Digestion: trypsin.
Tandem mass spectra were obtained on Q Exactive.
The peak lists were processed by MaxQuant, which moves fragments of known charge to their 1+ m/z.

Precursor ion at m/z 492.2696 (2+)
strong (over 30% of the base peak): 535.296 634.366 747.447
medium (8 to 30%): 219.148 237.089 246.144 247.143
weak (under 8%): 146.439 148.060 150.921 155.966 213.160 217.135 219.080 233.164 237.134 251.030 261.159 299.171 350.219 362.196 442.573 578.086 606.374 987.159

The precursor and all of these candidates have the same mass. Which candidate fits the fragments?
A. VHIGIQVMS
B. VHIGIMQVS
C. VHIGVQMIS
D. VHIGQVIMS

D
Match counts for b and y ions: 4 for A, 2 for B, 3 for C and 6 for D.

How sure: 0.99
Peak assignments: 237.09 -> y2; 237.13 -> b2; 350.22 -> b3; 535.30 -> b5; 634.37 -> b6; 747.45 -> b7; 219.08 -> y2-H2O; 606.37 -> a6; 213.16 -> VI internal; 299.17 -> IGQ internal